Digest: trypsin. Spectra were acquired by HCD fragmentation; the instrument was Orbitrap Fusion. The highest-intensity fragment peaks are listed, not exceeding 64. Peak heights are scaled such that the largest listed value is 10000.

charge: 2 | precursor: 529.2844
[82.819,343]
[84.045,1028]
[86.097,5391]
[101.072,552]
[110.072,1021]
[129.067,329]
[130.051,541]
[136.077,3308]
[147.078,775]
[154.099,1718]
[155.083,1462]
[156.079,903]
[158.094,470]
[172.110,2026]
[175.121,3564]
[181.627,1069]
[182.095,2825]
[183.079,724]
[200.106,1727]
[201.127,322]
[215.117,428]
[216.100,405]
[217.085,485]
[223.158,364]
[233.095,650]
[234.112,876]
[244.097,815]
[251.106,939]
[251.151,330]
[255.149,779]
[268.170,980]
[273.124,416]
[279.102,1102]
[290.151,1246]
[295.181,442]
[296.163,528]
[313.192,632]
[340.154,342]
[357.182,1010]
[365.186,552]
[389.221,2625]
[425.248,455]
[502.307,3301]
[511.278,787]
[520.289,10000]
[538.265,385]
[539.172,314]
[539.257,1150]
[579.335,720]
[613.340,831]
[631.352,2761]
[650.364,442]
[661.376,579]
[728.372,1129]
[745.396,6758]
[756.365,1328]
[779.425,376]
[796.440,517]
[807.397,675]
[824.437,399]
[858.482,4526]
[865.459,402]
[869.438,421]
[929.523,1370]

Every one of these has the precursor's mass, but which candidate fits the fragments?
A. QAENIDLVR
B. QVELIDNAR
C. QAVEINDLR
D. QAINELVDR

Choice D, QAINELVDR. A count of matched b and y ions gives 5 for A, 3 for B, 4 for C and 10 for D.

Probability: 0.99
Identified fragments:
mz,ion
84.045,imm E-H2O
86.097,imm L/I
101.072,a1
158.094,y1-NH3
172.110,a2
175.121,y1
182.095,b2-H2O
183.079,b2-NH3
200.106,b2
216.100,internal NE-CO
244.097,internal NE
273.124,y2-NH3
290.151,y2
295.181,b3-H2O
296.163,b3-NH3
313.192,b3
357.182,internal INE
389.221,y3
502.307,y4
520.289,precursor-H2O^2+
539.257,b5-NH3
613.340,y5-H2O
631.352,y5
728.372,y6-NH3
745.396,y6
858.482,y7
865.459,b8-H2O
929.523,y8